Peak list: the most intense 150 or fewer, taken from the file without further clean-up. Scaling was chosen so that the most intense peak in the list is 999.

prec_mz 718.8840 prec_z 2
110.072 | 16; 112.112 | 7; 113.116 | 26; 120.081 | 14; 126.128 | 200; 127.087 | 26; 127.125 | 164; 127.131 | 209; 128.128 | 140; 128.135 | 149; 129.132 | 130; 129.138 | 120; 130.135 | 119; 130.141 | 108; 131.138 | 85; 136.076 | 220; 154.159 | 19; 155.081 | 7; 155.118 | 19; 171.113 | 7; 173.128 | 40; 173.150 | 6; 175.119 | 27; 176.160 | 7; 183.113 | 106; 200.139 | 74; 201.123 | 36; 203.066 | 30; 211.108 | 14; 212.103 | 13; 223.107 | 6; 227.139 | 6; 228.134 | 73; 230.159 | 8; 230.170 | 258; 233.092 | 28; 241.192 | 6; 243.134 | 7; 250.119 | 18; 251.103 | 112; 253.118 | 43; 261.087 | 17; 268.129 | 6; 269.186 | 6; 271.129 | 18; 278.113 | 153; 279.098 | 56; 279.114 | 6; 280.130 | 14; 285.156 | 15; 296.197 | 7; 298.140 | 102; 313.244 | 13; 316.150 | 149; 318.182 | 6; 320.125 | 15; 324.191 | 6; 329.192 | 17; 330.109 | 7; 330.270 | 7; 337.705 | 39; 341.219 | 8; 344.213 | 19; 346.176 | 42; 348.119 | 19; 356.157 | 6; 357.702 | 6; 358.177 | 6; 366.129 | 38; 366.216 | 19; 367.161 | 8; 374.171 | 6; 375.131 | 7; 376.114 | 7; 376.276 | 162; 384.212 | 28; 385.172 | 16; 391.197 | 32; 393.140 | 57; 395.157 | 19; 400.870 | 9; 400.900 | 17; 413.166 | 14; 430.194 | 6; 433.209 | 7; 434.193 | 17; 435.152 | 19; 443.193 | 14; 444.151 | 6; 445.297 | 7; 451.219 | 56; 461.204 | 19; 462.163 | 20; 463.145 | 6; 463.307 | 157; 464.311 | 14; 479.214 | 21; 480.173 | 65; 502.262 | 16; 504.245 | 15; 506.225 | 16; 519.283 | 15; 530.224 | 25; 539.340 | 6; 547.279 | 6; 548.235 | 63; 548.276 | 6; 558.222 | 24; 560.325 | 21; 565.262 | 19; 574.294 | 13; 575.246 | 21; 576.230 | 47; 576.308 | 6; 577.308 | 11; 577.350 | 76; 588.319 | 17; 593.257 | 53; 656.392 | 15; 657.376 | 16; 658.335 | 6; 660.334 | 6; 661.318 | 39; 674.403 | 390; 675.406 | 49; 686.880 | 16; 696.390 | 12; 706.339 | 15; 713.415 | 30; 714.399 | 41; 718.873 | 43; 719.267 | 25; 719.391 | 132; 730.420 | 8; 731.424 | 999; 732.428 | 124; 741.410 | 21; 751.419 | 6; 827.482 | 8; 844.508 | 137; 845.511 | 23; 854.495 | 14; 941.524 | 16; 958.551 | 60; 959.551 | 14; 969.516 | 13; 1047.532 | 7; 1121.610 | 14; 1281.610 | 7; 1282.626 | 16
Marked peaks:
m/z 376.276: y1+ +K[TMT6plex]
m/z 463.307: y2+ +S
m/z 577.350: y3+ +N
m/z 674.403: y4+ +P
m/z 731.424: y5+ +G
m/z 366.216: y5++
m/z 844.508: y6+ +I
m/z 958.551: y7+ +N
m/z 1121.610: y8+ +Y
m/z 201.123: b2+ +LS
m/z 316.150: b3+ +D
m/z 479.214: b4+ +Y
m/z 593.257: b5+ +N
m/z 706.339: b6+ +I
m/z 445.297: y2-H2O+
m/z 560.325: y3-NH3+
m/z 656.392: y4-H2O+
m/z 657.376: y4-NH3+
m/z 713.415: y5-H2O+
m/z 714.399: y5-NH3+
m/z 357.702: y5-NH3++
m/z 827.482: y6-NH3+
m/z 941.524: y7-NH3+
m/z 183.113: b2-H2O+
m/z 298.140: b3-H2O+
m/z 461.204: b4-H2O+
m/z 575.246: b5-H2O+
m/z 576.230: b5-NH3+
m/z 173.128: a2+
m/z 451.219: a4+
m/z 565.262: a5+
m/z 127.087: int. GP-CO
m/z 155.081: int. GP
m/z 171.113: int. IG
m/z 200.139: int. NI-CO
m/z 203.066: int. SD
m/z 212.103: int. PN
m/z 228.134: int. NI
m/z 250.119: int. YN-CO
m/z 251.103: int. DY-CO
m/z 278.113: int. YN
m/z 279.098: int. DY
m/z 285.156: int. NIG
m/z 348.119: int. SDY-H2O
m/z 356.157: int. GPNS
m/z 366.129: int. SDY
m/z 391.197: int. YNI
m/z 393.140: int. DYN
m/z 480.173: int. SDYN
m/z 506.225: int. DYNI
m/z 136.076: imm. Y
m/z 230.170: tag ion
m/z 126.128: reporter
m/z 127.125: reporter
m/z 127.131: reporter
m/z 128.128: reporter
m/z 128.135: reporter
m/z 129.132: reporter
m/z 129.138: reporter
m/z 130.135: reporter
m/z 130.141: reporter
m/z 131.138: reporter
m/z 279.114: int. YN isotope
m/z 464.311: y2+ isotope
m/z 675.406: y4+ isotope
m/z 732.428: y5+ isotope
m/z 845.511: y6+ isotope
m/z 959.551: y7+ isotope
Ranked matches:
- LSDYNIGPNSK[TMT6plex] (0.99)
Backbone bonds with an ion: 9 of 10 | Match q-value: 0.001 | Measured neutral mass: 1435.753 Da

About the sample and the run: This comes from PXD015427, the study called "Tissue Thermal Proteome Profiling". The sample is from Rattus norvegicus. The protein sample was treated with trypsin for digestion. Precursors were fragmented using HCD; instrument: Q Exactive.